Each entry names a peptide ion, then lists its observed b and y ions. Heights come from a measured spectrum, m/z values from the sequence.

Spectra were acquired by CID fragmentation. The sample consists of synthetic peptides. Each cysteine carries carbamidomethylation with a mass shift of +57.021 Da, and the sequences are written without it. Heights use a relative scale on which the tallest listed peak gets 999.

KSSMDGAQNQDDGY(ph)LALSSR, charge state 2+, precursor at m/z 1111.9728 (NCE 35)
1. 349.183/130 y3
2. 462.267/180 y4
3. 533.304/120 y5
4. 549.234/470 b5
5. 606.255/20 b6
6. 646.388/190 y6
7. 677.292/70 b7
8. 805.351/100 b8
9. 837.860/30 y15²⁺
10. 881.343/10 b16²⁺
11. 889.418/30 y7
12. 895.373/10 y16²⁺
13. 919.394/60 b9
14. 937.885/20 b17²⁺
15. 946.439/999 y8
16. 960.893/20 y17²⁺
17. 981.401/40 b18²⁺
18. 1004.409/150 y18²⁺
19. 1024.917/20 b19²⁺
20. 1047.452/170 b10
21. 1061.466/500 y9
22. 1162.479/310 b11
23. 1176.493/180 y10
24. 1277.506/739 b12
25. 1418.595/300 y12
26. 1546.653/10 y13
27. 1577.557/110 b14
28. 1617.690/40 y14
29. 1674.712/659 y15
30. 1690.641/60 b15
31. 1761.679/40 b16
32. 1789.739/60 y16
33. 1874.763/110 b17
34. 1920.779/30 y17
35. 1961.795/20 b18

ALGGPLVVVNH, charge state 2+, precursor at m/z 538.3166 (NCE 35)
1. 156.077/20 y1
2. 185.128/150 b2
3. 242.150/30 b3
4. 270.120/60 y2
5. 299.171/120 b4
6. 340.708/10 y6²⁺
7. 369.188/200 y3
8. 389.235/190 y7²⁺
9. 396.224/40 b5
10. 417.745/50 y8²⁺
11. 446.256/340 y9²⁺
12. 468.257/679 y4
13. 502.798/130 y10²⁺
14. 509.308/270 b6
15. 567.325/220 y5
16. 608.377/430 b7
17. 680.409/50 y6
18. 707.445/160 b8
19. 777.462/490 y7
20. 806.513/60 b9
21. 834.483/140 y8
22. 891.505/999 y9
23. 920.556/50 b10

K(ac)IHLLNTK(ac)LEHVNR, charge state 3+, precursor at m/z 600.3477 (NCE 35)
1. 175.119/20 y1
2. 211.132/10 b3²⁺
3. 263.148/70 y4²⁺
4. 267.674/20 b4²⁺
5. 284.197/90 b2
6. 289.162/80 y2
7. 324.216/30 b5²⁺
8. 327.670/30 y5²⁺
9. 381.237/20 b6²⁺
10. 384.212/40 y6²⁺
11. 388.230/140 y3
12. 421.256/100 b3
13. 431.761/30 b7²⁺
14. 469.264/130 y7²⁺
15. 516.814/80 b8²⁺
16. 519.788/100 y8²⁺
17. 525.289/250 y4
18. 534.340/170 b4
19. 573.356/120 b9²⁺
20. 576.810/90 y9²⁺
21. 633.352/170 y10²⁺
22. 637.877/20 b10²⁺
23. 647.424/40 b5
24. 654.332/280 y5
25. 689.894/300 y11²⁺
26. 706.406/110 b11²⁺
27. 755.941/90 b12²⁺
28. 758.423/999 y12²⁺
29. 761.467/130 b6
30. 767.416/310 y6
31. 812.962/80 b13²⁺
32. 814.965/30 y13²⁺
33. 862.515/20 b7
34. 937.521/100 y7
35. 1032.620/50 b8
36. 1265.696/20 y10
37. 1274.747/30 b10

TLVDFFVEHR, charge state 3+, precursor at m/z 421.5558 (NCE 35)
1. 215.139/90 b2
2. 441.220/10 y3
3. 475.230/40 y7²⁺
4. 524.764/999 y8²⁺
5. 540.289/20 y4
6. 581.306/40 y9²⁺

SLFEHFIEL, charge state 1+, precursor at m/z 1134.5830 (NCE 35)
1. 614.293/250 b5
2. 658.356/100 y5
3. 761.362/959 b6
4. 787.398/40 y6
5. 874.446/999 b7
6. 934.467/70 y7
7. 1003.488/929 b8

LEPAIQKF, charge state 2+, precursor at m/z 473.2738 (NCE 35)
1. 166.086/30 y1
2. 243.134/460 b2
3. 294.181/20 y2
4. 352.211/789 y6²⁺
5. 390.734/50 b7²⁺
6. 416.732/10 y7²⁺
7. 422.240/20 y3
8. 524.308/20 b5
9. 535.324/20 y4
10. 606.361/10 y5
11. 652.366/30 b6
12. 703.414/999 y6
13. 780.461/40 b7

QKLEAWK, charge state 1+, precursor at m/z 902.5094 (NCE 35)
1. 333.192/90 y2
2. 404.229/180 y3
3. 533.272/130 y4
4. 570.325/250 b5
5. 646.356/180 y5
6. 756.404/999 b6
7. 774.451/979 y6

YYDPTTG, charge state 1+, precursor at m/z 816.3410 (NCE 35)
1. 278.135/30 y3
2. 375.187/869 y4
3. 442.161/80 b3
4. 490.214/470 y5
5. 539.214/30 b4
6. 640.261/210 b5
7. 653.278/20 y6
8. 741.309/999 b6

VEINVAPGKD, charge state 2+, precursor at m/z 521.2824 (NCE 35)
1. 229.118/290 b2
2. 262.140/20 y2
3. 319.161/40 y3
4. 342.202/90 b3
5. 407.227/90 y8²⁺
6. 416.214/999 y4
7. 454.764/929 b9²⁺
8. 456.245/120 b4
9. 471.748/20 y9²⁺
10. 487.251/579 y5
11. 555.314/340 b5
12. 586.320/90 y6
13. 626.351/569 b6
14. 700.362/250 y7
15. 723.404/30 b7
16. 780.425/30 b8
17. 813.446/440 y8
18. 908.520/20 b9
19. 942.489/20 y9

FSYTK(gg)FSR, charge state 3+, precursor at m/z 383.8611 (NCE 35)
1. 175.119/30 y1
2. 205.113/40 y3²⁺
3. 235.108/200 b2
4. 262.151/240 y2
5. 326.182/460 y4²⁺
6. 371.182/350 b5²⁺
7. 376.706/160 y5²⁺
8. 398.171/20 b3
9. 409.219/709 y3
10. 444.716/60 b6²⁺
11. 458.238/999 y6²⁺
12. 488.232/10 b7²⁺
13. 499.219/120 b4
14. 501.754/290 y7²⁺
15. 651.357/30 y4
16. 741.357/30 b5
17. 752.405/10 y5

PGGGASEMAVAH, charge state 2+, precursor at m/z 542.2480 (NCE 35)
1. 155.081/40 b2
2. 156.077/240 y1
3. 212.103/110 b3
4. 227.114/410 y2
5. 269.124/130 b4
6. 326.182/200 y3
7. 329.155/30 y6²⁺
8. 340.162/380 b5
9. 372.671/90 y7²⁺
10. 397.219/260 y4
11. 408.189/50 y8²⁺
12. 427.194/190 b6
13. 436.700/50 y9²⁺
14. 493.722/110 y11²⁺
15. 528.260/519 y5
16. 556.236/230 b7
17. 657.302/440 y6
18. 687.277/360 b8
19. 744.334/959 y7
20. 758.314/290 b9
21. 815.372/190 y8
22. 857.382/569 b10
23. 872.393/190 y9
24. 928.419/999 b11
25. 929.415/979 y10
26. 986.436/629 y11

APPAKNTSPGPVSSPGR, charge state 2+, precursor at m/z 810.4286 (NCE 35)
1. 266.150/30 b3
2. 329.193/70 y3
3. 337.187/70 b4
4. 416.225/70 y4
5. 465.282/100 b5
6. 503.257/90 y5
7. 579.325/80 b6
8. 602.326/20 y6
9. 642.339/130 y13²⁺
10. 646.336/10 b14²⁺
11. 677.857/30 y14²⁺
12. 680.373/140 b7
13. 699.378/80 y7
14. 723.373/30 b16²⁺
15. 726.384/609 y15²⁺
16. 756.400/190 y8
17. 767.405/390 b8
18. 774.910/789 y16²⁺
19. 853.453/999 y9
20. 864.457/20 b9
21. 921.479/30 b10
22. 940.485/370 y10
23. 1041.532/340 y11
24. 1117.600/120 b12
25. 1155.575/749 y12
26. 1204.632/70 b13
27. 1283.670/100 y13
28. 1291.664/90 b14
29. 1354.707/220 y14
30. 1445.738/20 b16
31. 1451.760/470 y15

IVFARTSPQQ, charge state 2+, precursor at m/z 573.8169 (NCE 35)
1. 213.160/230 b2
2. 275.135/20 y2
3. 360.228/60 b3
4. 372.188/749 y3
5. 431.265/40 b4
6. 436.753/50 b8²⁺
7. 459.220/380 y4
8. 467.741/470 y8²⁺
9. 500.782/240 b9²⁺
10. 517.275/30 y9²⁺
11. 560.267/90 y5
12. 587.366/160 b5
13. 688.414/140 b6
14. 716.369/100 y6
15. 775.446/999 b7
16. 787.406/120 y7
17. 872.499/20 b8
18. 934.474/739 y8
19. 1000.557/320 b9
20. 1033.542/10 y9

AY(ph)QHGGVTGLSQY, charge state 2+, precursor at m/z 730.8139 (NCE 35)
1. 310.140/90 y2
2. 315.074/70 b2
3. 397.172/340 y3
4. 443.133/50 b3
5. 447.679/50 b8²⁺
6. 476.190/40 b9²⁺
7. 509.751/40 y10²⁺
8. 510.256/50 y4
9. 532.732/320 b10²⁺
10. 567.277/140 y5
11. 573.781/60 y11²⁺
12. 576.248/130 b11²⁺
13. 580.192/40 b4
14. 637.213/210 b5
15. 640.277/819 b12²⁺
16. 668.325/450 y6
17. 694.234/180 b6
18. 695.295/220 y12²⁺
19. 767.393/50 y7
20. 793.303/519 b7
21. 824.415/20 y8
22. 881.436/70 y9
23. 894.351/100 b8
24. 951.372/50 b9
25. 1018.495/30 y10
26. 1064.456/999 b10
27. 1146.554/50 y11
28. 1151.488/140 b11
29. 1279.547/30 b12